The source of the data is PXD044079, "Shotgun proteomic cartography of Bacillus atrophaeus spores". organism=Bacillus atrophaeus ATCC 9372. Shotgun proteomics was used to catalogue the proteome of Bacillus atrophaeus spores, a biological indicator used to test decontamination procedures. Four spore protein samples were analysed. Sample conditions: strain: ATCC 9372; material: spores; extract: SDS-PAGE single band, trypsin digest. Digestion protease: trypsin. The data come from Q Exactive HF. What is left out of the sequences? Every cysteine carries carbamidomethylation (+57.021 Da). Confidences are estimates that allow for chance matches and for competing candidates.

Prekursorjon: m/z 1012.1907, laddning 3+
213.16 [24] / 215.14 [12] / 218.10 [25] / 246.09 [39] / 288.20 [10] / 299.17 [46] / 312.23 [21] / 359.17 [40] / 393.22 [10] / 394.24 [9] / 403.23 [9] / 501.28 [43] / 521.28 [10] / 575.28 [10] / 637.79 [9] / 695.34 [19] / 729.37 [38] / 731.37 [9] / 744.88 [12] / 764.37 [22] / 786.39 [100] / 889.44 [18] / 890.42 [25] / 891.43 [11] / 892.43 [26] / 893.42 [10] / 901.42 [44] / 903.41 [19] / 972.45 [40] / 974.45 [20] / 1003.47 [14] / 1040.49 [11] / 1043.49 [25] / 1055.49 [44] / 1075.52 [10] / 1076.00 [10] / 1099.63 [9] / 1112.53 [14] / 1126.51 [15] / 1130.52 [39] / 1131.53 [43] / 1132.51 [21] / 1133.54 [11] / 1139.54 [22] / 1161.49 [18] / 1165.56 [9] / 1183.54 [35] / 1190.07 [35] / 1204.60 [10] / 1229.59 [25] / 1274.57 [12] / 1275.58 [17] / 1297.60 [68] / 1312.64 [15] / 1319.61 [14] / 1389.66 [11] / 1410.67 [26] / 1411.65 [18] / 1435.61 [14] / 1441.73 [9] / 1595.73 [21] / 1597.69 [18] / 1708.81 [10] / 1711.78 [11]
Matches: {"QGLITDDIKQTLLGQINGAYQNEQFAR": "90%"}
Error: -0.6 ppm | Backbone bonds with an ion: 12 of 26 | Protein: Oxidoreductase (BATR1942_08465, A0ABN3ZAU4) | Protein positions: 100-126
Assigned peaks:
m/z 299.17: b3
m/z 393.22: y3
m/z 394.24: b4-H2O
m/z 521.28: y4
m/z 764.37: y6
m/z 892.43: y7
m/z 1055.49: y8
m/z 1126.51: y9
m/z 1183.54: y10
m/z 1297.60: y11
m/z 1312.64: b24-H2O²⁺
m/z 1410.67: y12
m/z 1595.73: y14
m/z 1708.81: y15